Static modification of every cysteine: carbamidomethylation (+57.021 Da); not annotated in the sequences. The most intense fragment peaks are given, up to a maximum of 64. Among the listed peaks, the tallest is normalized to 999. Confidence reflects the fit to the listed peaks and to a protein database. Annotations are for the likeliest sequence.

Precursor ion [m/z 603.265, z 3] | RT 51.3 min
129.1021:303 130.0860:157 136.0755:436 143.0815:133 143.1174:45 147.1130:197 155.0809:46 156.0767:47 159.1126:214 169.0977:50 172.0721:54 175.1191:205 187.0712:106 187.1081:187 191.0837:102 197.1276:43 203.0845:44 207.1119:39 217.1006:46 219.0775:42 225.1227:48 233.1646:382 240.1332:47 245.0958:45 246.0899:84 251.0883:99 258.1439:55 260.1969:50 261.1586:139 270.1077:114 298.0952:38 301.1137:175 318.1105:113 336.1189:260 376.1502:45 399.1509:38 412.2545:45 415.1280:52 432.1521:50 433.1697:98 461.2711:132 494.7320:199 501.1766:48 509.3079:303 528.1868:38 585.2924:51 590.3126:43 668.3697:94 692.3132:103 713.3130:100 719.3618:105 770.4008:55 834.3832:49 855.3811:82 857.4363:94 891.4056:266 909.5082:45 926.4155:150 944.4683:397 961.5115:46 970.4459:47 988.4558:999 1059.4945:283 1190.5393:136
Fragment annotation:
| m/z | ion |
|---|---|
| 147.1130 | y1 |
| 461.2711 | y4 |
| 590.3126 | y5 |
| 719.3618 | y6 |
| 834.3832 | y7 |
| 891.4056 | y8 |
| 988.4558 | y9 |
| 494.7320 | y9^2 |
| 1059.4945 | y10 |
| 1190.5393 | y11 |
| 187.1081 | b2 |
| 129.1021 | y1-H2O |
| 130.0860 | y1-NH3 |
| 258.1439 | y2-H2O |
| 970.4459 | y9-H2O |
| 169.0977 | b2-H2O |
| 159.1126 | a2 |
| 270.1077 | internal PGD |
| 301.1137 | internal NGE |
| 318.1105 | internal GEM |
| 399.1509 | internal PGDE |
| 432.1521 | internal MNGE |
Candidate: VSMNGEMAPGDEEGKEK
Est. probability: 99%
Close rivals: none
Calculated monoisotopic mass: 1806.7764 Da
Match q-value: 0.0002
Protein: LIM and calponin homology domains-containing protein 1 (Limch1, Q3UH68)
Location: 560-576
Protein's organism: Mus musculus
Observed mass: 1806.773 Da
Order not shown by the fragments: V1-S2, M3-E6, G14-E16

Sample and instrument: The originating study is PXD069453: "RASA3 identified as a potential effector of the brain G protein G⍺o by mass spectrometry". Species: Mus musculus. Sample conditions: material: whole brain lysate immunoprecipitate; treatment: anti-Gαo IP, GDP; dose: 100 µM nucleotide; extract: gel plug in-gel tryptic digest. Digestion of the proteins employed trypsin. MS2 spectra: HCD, acquired on Q Exactive Plus.